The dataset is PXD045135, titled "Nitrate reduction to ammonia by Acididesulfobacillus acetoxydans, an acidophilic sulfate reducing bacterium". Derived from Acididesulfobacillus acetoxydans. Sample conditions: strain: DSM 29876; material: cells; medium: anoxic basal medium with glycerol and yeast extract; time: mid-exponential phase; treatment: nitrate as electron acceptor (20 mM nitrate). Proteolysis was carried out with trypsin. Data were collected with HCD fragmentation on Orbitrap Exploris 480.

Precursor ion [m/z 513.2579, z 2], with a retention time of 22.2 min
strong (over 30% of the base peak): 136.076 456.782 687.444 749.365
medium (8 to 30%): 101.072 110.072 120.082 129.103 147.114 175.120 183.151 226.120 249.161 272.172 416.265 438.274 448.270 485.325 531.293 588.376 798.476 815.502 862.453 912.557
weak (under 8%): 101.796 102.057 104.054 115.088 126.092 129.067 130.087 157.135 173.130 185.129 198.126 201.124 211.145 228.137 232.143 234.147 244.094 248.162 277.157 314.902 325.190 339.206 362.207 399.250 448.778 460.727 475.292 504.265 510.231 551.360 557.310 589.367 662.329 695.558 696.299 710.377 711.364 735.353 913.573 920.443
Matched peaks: 175.120: y1; 416.265: y4; 531.293: y5; 662.329: y6; 749.365: y7; 862.453: y8; 277.157: b2; 249.161: a2; 244.094: DAG internal; 104.054: imm M; 136.076: imm Y
Best hit: YLSMDAGLR, very likely
Precursor error: +0.1 ppm
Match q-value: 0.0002
From protein: Arginine--tRNA ligase (argS, A0A8S0W6D8)
Organism: Acididesulfobacillus acetoxydans
Observed mass: 1024.501 Da
Further peaks fit a co-eluting peptide: LPQVLLNTK (2+, m/z 513.32): 147.114: y1; 211.145: b2; 248.162: y2; 339.206: b3; 362.207: y3; 438.274: b4; 475.292: y4; 551.360: b5; 588.376: y5; 687.444: y6; 815.502: y7; 912.557: y8